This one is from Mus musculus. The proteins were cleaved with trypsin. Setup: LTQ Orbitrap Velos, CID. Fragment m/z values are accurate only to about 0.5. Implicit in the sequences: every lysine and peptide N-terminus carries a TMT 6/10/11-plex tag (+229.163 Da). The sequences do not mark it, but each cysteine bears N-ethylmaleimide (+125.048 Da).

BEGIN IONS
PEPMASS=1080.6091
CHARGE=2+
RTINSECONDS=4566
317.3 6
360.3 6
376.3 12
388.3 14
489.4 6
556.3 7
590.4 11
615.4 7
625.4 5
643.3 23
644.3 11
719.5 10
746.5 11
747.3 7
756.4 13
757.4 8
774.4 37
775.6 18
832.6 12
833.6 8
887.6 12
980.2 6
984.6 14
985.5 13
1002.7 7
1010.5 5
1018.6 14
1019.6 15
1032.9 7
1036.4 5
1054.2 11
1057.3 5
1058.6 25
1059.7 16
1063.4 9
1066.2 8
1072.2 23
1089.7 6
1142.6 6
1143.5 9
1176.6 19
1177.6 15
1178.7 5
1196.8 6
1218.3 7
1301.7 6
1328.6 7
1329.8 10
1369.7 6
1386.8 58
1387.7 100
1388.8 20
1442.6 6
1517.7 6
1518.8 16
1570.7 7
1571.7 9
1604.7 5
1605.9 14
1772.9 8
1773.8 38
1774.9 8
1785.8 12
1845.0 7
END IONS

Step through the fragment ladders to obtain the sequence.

From precursor m/z 1080.6091 and charge 2+, the neutral mass comes to 2159.204 Da.

y series from the C-terminal end, starting value H2O + H+ (19.018):
y1 376.3: +357.3 = K(+229.16)
y2 489.4: +113.1 = L/I
y3 590.4: +101.0 = T
y4 719.5: +129.1 = E
y5 832.6: +113.1 = L/I
y ion 1018.6: +186.0 = a gap that fits W, or A + D, or E + G, or S + V (order open)
y ion 1089.7: +71.1 = A
y ion 1176.6: +86.9 = S
y ion 1386.8: +210.2 = a gap that fits L/I + P (order open)
y ion 1517.7: +130.9 = M
y ion 1772.9: +255.2 = a gap that fits R + V (order open)
MH+ - last y ion: 387.3 = a gap that fits A + S, or G + T, after taking off the terminal +229.16 (order open)

b-ion series, N-terminus onward, starting at 1.007 (a proton):
b1 317.3: +316.3 = S with the terminal +229.16
b2 388.3: +71.0 = A
b4 556.3: +168.0 = a gap that fits A + P (order open)
b5 643.3: +87.0 = S
b6 774.4: +131.1 = M
b8 984.6: +210.2 = a gap that fits L/I + P (order open)
b10 1142.6: +158.0 = a gap that fits A + S, or G + T (order open)
b ion 1570.7: +428.1 = a gap that fits A + K(+229.16) (order open)
Gap between the last b ion and the whole peptide (MH+, less water): 571.5 = an open gap

From these steps alone: SA[gap 168.0]SM[gap 210.2]SA[gap 186.0]LETLK. L = Leu or Ile.

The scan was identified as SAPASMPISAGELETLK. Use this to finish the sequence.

168.0 Da is PA, whose residues add up to 168.090.
210.2 Da is PI, whose residues add up to 210.137.
186.0 Da is GE, whose residues add up to 186.064.
The whole peptide comes to 2159.191 Da, against 2159.204 measured.

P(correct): 0.99
Matched peaks: 376.3 y1+, 489.4 y2+, 590.4 y3+, 719.5 y4+, 832.6 y5+, 1018.6 y7+, 1089.7 y8+, 1176.6 y9+, 1386.8 y11+, 1517.7 y12+, 1772.9 y15+, 317.3 b1+, 388.3 b2+, 556.3 b4+, 643.3 b5+, 774.4 b6+, 984.6 b8+, 1142.6 b10+, 1570.7 b14+, 625.4 b5-H2O+, 756.4 b6-H2O+, 360.3 a2+, 615.4 a5+, 746.5 a6+, 644.3 b5+ isotope, 775.6 b6+ isotope, 833.6 y5+ isotope, 1177.6 y9+ isotope